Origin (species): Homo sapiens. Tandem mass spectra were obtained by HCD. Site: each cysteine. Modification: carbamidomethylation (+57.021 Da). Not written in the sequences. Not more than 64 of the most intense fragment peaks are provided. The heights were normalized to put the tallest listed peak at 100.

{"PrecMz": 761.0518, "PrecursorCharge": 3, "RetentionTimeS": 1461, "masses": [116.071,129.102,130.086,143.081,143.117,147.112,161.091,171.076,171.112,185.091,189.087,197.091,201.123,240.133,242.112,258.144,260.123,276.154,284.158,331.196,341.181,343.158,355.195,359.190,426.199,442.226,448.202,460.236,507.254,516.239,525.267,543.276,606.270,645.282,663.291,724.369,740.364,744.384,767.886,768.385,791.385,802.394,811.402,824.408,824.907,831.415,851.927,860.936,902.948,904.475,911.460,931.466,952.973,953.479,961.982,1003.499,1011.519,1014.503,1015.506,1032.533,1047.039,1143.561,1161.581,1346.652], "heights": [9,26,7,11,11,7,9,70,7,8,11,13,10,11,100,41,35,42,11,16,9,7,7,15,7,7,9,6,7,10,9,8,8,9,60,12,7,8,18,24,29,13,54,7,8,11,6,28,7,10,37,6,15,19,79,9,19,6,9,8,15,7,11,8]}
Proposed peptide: STAVTTVSSGTKEQIKGGTGDEK
Match confidence: 99%
Mods: none | Calculated mass: 2280.1445 Da | Precursor error: -4.8 ppm | Intensity explained: 84% | Organism: Homo sapiens | Measured neutral mass: 2280.134 Da | Stretches of unproven order: S1-T2, G10-E13, G18-T19, G20-D21
Labelled peaks:
129.102 y1-H2O
130.086 y1-NH3
143.117 internal AV-CO
147.112 y1
161.091 a2
171.076 b2-H2O
171.112 internal AV
189.087 b2
201.123 internal VT
242.112 b3-H2O
258.144 y2-H2O
260.123 b3
276.154 y2
331.196 a4
341.181 b4-H2O
359.190 b4
442.226 b5-H2O
448.202 y4
460.236 b5
543.276 b6-H2O
606.270 y6
645.282 y7-H2O
663.291 y7
724.369 y14²⁺
767.886 y15²⁺
768.385 y15²⁺ iso1
791.385 y8
802.394 y16-H2O²⁺
811.402 y16²⁺
851.927 y17-H2O²⁺
860.936 y17²⁺
902.948 y18-NH3²⁺
904.475 y9
911.460 y18²⁺
952.973 y19-H2O²⁺
953.479 y19-H2O²⁺ iso1
961.982 y19²⁺
1003.499 b21²⁺
1011.519 y20²⁺
1015.506 y10-NH3
1032.533 y10
1047.039 y21²⁺
1143.561 y11-H2O